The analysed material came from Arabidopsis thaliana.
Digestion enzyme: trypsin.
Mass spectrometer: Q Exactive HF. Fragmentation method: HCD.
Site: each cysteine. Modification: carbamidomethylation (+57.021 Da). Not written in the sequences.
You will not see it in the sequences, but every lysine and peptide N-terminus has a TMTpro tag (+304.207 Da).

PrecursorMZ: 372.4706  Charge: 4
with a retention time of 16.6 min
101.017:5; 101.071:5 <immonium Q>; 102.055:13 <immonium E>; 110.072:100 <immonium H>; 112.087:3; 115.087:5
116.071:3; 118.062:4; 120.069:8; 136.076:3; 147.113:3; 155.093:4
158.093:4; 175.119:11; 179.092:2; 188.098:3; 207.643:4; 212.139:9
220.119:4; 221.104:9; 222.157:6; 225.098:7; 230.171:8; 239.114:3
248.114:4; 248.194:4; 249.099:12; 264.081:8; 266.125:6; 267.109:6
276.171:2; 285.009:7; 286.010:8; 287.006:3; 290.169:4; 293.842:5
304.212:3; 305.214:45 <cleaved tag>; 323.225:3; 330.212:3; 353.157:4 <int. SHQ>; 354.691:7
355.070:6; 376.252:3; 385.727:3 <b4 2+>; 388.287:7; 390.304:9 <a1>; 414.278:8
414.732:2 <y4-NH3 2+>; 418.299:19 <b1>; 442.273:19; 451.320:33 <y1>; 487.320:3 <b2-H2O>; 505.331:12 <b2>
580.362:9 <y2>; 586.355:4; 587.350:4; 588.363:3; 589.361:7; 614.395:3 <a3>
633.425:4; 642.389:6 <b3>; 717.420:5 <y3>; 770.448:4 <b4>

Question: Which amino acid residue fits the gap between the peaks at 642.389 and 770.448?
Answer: A difference of 128.059 is observed; it matches glutamine (Q), residue mass 128.059.

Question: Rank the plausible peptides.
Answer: LSHQHEK [0.99]

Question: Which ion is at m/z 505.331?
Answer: m/z 505.331 = b2; the first 2 residues (LS), charge 1+.

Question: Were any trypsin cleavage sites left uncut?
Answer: No, none.